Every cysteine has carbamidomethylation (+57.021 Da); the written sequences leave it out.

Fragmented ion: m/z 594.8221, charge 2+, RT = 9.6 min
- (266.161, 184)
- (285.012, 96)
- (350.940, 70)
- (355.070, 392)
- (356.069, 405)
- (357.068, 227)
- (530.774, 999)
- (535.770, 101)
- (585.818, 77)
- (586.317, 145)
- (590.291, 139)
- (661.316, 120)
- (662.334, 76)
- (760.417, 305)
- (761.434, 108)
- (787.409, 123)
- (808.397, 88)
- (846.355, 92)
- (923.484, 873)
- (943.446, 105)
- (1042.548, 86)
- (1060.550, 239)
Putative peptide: KHYSLGQEVK
Certainty: 99%
Modifications: none
Chemical formula: C53H85N15O16
Monoisotopic mass: 1187.6299 Da
Precursor mass error: -0.2 ppm
Matched intensity: 60%
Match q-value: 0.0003
Species: Myxococcus xanthus
Neutral mass: 1187.630 Da
Order not fixed by the main ion series: S4-E8
Annotation: y7 760.417, y8 923.484, y9 1060.550, y9++ 530.774, b2 266.161, b8 943.446, b9 1042.548, prec-H2O++ 585.818, prec-NH3++ 586.317

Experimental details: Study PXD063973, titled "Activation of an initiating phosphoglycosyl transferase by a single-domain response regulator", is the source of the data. Origin (species): Myxococcus xanthus DK 1622. Sample conditions: strain: DK1622 background; material: cells. Protein digestion was performed with trypsin. Precursors were fragmented using HCD; instrument: Orbitrap Exploris 480.